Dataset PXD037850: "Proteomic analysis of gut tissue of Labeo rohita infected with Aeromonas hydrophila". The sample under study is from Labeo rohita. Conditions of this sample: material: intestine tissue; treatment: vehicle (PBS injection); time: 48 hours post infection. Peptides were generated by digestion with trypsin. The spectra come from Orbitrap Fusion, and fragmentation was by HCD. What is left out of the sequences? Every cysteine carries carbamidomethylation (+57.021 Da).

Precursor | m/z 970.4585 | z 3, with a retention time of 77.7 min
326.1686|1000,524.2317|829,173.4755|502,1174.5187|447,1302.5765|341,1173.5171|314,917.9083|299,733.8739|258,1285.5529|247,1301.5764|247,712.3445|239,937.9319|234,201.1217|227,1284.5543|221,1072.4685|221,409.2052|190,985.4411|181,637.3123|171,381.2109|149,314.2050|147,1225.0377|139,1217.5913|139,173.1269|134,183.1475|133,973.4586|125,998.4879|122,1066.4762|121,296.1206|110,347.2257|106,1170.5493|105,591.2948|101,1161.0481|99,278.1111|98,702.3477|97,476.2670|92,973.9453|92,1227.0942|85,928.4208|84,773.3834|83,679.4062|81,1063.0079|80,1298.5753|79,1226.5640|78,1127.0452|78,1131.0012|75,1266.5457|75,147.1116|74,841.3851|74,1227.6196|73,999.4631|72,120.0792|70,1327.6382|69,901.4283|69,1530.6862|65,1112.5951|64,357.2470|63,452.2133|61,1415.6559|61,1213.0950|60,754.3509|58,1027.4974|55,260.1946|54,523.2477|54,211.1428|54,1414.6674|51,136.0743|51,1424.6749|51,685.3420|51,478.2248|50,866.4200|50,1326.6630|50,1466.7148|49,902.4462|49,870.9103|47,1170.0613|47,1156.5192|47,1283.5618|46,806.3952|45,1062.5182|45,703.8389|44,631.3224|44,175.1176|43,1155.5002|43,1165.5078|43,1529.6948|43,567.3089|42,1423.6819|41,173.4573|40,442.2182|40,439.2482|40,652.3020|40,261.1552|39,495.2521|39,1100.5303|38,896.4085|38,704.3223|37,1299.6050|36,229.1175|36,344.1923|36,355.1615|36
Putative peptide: SLLFTSEGEAPCCMVDNYRPPQPLK
Reliability: 0.99
Molecular formula: C126H197N33O40S3
Theoretical neutral mass: 2908.3558 Da
Explained intensity: 19%
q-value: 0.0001
Precursor neutral mass: 2908.354 Da
Residues whose order the peaks leave open: S1-L2, G8-E9, P11-R19, P20-Q22
Matched peaks:
- 120.0792: immonium F
- 136.0743: immonium Y
- 147.1116: y(1)
- 173.1269: a(2)
- 201.1217: b(2)
- 260.1946: y(2)
- 314.2050: b(3)
- 357.2470: y(3)
- 679.4062: y(6)
- 937.9319: y(15)^2
- 973.4586: y(16)^2
- 1066.4762: y(18)^2
- 1131.0012: y(19)^2
- 1155.5002: b(20)-18^2
- 1165.5078: y(20)-18^2
- 1174.5187: y(20)^2
- 1225.0377: y(21)^2
- 1298.5753: y(22)^2